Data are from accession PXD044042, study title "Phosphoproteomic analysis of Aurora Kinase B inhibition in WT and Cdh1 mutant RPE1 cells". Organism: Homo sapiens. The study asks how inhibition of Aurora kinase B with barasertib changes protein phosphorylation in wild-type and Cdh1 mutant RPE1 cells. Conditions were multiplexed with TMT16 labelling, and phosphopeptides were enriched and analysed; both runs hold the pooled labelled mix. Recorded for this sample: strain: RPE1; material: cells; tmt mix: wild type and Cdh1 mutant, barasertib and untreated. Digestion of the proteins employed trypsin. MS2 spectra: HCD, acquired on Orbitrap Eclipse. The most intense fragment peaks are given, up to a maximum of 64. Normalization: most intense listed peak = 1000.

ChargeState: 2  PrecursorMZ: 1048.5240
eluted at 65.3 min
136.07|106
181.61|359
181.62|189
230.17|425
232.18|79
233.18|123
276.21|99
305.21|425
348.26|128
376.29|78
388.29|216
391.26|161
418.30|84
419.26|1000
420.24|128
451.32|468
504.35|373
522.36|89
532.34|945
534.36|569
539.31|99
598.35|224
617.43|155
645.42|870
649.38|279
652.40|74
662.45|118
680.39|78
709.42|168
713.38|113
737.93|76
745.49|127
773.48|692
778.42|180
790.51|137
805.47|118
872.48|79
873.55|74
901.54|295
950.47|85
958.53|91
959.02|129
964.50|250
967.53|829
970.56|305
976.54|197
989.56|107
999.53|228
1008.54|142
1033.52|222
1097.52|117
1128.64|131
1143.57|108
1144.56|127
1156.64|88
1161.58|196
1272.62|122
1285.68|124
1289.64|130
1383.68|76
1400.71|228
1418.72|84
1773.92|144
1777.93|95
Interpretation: [TMTpro]-NLLQQS[Phospho]WEDM[Oxidation]K[TMTpro] (99%)
Modified residues: a TMTpro tag on the N-terminus, phosphorylation on S6, oxidation on M10 and a TMTpro tag on K11
Calculated mass: 2095.0306 Da
Cleavages seen: 8 of 10
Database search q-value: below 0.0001
Source protein: Disks large homolog 5 (DLG5, Q8TDM6)
Taxon: Homo sapiens
Neutral mass: 2095.033 Da
Fragment assignments: 305.21 tag ion; 391.26 a1; 419.26 b1; 451.32 y1; 504.35 a2; 532.34 b2; 534.36 y2-CH4SO; 598.35 y2; 617.43 a3; 645.42 b3; 649.38 y3-CH4SO; 713.38 y3; 745.49 a4; 773.48 b4; 778.42 y4-CH4SO; 873.55 a5; 901.54 b5; 964.50 y5-CH4SO; 970.56 b6-H3PO4; 999.53 p-H3PO4 2+; 1097.52 y6-H3PO4; 1156.64 b7-H3PO4; 1285.68 b8-H3PO4; 1400.71 b9-H3PO4